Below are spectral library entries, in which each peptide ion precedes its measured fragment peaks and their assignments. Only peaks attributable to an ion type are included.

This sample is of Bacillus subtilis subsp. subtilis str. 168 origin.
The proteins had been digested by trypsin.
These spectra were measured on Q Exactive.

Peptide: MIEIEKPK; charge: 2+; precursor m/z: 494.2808
<peaks>
  Mz 102.056; rel 0.04; id imm. E
  Mz 104.053; rel 0.18; id imm. M
  Mz 129.102; rel 0.28; id y1-H2O
  Mz 130.087; rel 0.02; id y1-NH3
  Mz 147.113; rel 0.07; id y1
  Mz 215.139; rel 0.11; id IE-CO internal
  Mz 217.137; rel 1.00; id a2
  Mz 225.124; rel 0.03; id IE-H2O internal
  Mz 226.155; rel 0.04; id y2-H2O
  Mz 240.135; rel 0.19; id EK-H2O internal
  Mz 243.134; rel 0.10; id IE internal
  Mz 244.166; rel 0.14; id y2
  Mz 245.132; rel 0.18; id b2
  Mz 258.145; rel 0.08; id EK internal
  Mz 372.178; rel 0.04; id EIE internal
  Mz 372.260; rel 0.06; id y3
  Mz 374.175; rel 0.04; id b3
  Mz 500.271; rel 0.02; id EIEK internal
  Mz 501.305; rel 0.06; id y4
  Mz 614.388; rel 0.11; id y5
  Mz 725.420; rel 0.07; id y6-H2O
  Mz 743.432; rel 0.34; id y6
  Mz 856.514; rel 0.07; id y7
</peaks>
Confidence: confident, 99%